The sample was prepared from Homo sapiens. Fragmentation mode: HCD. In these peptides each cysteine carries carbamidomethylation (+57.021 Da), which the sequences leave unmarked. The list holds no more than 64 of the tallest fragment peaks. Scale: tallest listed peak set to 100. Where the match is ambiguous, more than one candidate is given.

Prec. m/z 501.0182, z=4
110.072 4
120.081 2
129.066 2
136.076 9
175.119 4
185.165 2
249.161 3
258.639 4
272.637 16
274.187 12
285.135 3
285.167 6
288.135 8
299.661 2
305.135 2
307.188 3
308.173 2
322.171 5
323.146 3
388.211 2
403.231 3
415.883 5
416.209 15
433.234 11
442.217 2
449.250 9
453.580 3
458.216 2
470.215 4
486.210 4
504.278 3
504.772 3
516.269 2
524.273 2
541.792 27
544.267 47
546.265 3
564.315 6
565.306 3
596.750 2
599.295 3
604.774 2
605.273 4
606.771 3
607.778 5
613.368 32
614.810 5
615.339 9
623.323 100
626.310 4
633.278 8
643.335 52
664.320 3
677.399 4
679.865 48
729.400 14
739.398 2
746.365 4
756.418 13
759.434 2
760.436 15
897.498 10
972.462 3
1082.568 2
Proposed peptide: RQMQVLYGQHFPIEVR
ID confidence: 99%
Chemical formula: C90H141N27O23S
Monoisotopic mass: 2000.0414 Da
Mass error: +1.1 ppm
Cleavages seen: 12 of 15
Protein: Signal transducer and activator of transcription 5A (STAT5A, P42229)
Position in protein: 16-31
Organism: Homo sapiens
Precursor neutral mass: 2000.044 Da
Order not fixed by the main ion series: R1-Q2, G8-Q9, P12-I13
Annotation: y_10++ = 623.323, b_5 = 643.335, y_11++ = 679.865, b_4 = 544.267, y_5 = 613.368, y_9++ = 541.792, b_4++ = 272.637, y_6 = 760.436, b_3 = 416.209, y_12++ = 729.400, b_6 = 756.418, y_2 = 274.187, y_7 = 897.498, y_7++ = 449.250, a_5 = 615.339, imm(Y) = 136.076, b_2 = 285.167, b_5++ = 322.171, y_10+++ = 415.883, y_10-NH3++ = 614.810, b_5-NH3 = 626.310, internal-YGQH = 486.210, imm(H) = 110.072, y_1 = 175.119, internal-GQHF = 470.215, y_3 = 403.231, y_5++ = 307.188, y_11+++ = 453.580, y_8-H2O++ = 504.278, y_8-NH3++ = 504.772, internal-HF = 285.135, internal-GQH = 323.146, a_4 = 516.269, b_6-NH3 = 739.398, y_9 = 1082.568, a_3 = 388.211, imm(F) = 120.081